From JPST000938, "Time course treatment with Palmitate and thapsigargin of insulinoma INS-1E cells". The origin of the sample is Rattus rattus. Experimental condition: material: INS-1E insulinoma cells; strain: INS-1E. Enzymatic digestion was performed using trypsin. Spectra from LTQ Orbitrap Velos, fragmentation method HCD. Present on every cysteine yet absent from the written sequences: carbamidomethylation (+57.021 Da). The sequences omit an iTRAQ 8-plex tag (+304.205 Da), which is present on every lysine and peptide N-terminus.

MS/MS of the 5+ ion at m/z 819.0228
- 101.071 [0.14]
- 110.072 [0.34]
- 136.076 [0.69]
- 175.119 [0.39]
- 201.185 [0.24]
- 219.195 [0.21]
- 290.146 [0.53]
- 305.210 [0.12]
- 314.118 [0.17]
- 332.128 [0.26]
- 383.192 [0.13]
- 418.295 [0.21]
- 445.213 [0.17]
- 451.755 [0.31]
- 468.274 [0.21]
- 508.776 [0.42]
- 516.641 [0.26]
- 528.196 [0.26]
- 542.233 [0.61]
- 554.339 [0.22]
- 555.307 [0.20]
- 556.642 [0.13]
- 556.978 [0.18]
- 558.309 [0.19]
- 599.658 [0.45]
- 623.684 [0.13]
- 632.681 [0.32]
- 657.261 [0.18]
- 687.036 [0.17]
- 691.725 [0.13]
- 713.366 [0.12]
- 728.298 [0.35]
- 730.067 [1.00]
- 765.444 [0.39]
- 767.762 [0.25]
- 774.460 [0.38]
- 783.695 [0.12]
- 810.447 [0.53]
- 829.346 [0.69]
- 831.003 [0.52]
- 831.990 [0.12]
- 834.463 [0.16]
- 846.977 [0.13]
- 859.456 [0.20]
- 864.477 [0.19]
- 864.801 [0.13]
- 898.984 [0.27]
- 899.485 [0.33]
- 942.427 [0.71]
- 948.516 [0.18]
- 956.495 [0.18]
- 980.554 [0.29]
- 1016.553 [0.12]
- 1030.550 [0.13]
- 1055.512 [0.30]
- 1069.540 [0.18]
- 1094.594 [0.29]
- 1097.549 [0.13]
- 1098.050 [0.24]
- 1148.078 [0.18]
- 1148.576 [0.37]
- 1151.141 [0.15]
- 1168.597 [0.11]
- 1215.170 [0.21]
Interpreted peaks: y1 = 175.12 | y2 = 290.15 | y4 = 542.23 | y5 = 657.26 | y6 = 728.30 | y7 = 829.35 | y8 = 942.43 | y9 = 1055.51 | y10 = 1168.60 | b1 = 468.27 | b2 = 555.31 | b4 = 765.44 | b5²⁺ = 451.76 | b6 = 1016.55 | b6²⁺ = 508.78 | b7²⁺ = 558.31 | b8²⁺ = 774.46 | b8³⁺ = 516.64 | b9²⁺ = 831.00 | b9³⁺ = 554.34 | b13³⁺ = 691.73 | b14²⁺ = 1094.59 | b14³⁺ = 730.07 | b15²⁺ = 1151.14 | b15³⁺ = 767.76 | b16²⁺ = 1215.17 | b16³⁺ = 810.45 | b17³⁺ = 864.80 | internal PSM(ox)-H2O = 314.12 | internal PSM(ox) = 332.13 | internal PSM(ox)L = 445.21 | internal PEADD = 528.20 | imm(Q) = 101.07 | imm(H) = 110.07 | imm(Y) = 136.08 | intact tag = 305.21
ID: YSPLHNVKLPEADDIQYPSM(ox)LLLTADHDDR, 0.99
Modified residues: oxidation on M20
Calculated monoisotopic mass: 4090.0931 Da
Error: -3.8 ppm
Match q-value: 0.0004
From protein: Prolyl endopeptidase (Prep, O70196)
Location: 614-643
Order taken from the database: P3-L4, P10-D13, P18-M20, H27-D28